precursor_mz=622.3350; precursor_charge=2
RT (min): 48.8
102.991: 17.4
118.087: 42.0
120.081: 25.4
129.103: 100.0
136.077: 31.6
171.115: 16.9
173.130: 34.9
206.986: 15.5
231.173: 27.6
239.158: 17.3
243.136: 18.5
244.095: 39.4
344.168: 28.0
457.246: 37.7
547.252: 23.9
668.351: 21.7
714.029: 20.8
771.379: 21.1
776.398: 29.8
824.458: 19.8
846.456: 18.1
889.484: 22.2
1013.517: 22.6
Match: GDAAPM[Oxidation]VILELV - very likely, 90%
PTMs: oxidation on M6; Monoisotopic mass: 1242.6530 Da; Precursor error: +2.0 ppm; Matched intensity: 28%; Neutral mass: 1242.655 Da
Identified fragments:
118.09  y1
231.17  y2
244.10  b3
771.38  b8
1013.52  b10
344.17  internal-PM[Oxidation]V

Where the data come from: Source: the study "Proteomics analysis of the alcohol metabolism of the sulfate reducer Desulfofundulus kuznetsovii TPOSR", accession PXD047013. Sample source (organism): Desulfofundulus sp. TPOSR. Experimental condition: strain: TPOSR (DSM 110707); genome: GCF_011393055.1; material: cells; treatment: lactate (20 mM) as electron donor; time: mid-exponential phase. Enzyme used for proteolysis: trypsin. The instrument in this experiment was Orbitrap Exploris 480; ions were fragmented by HCD.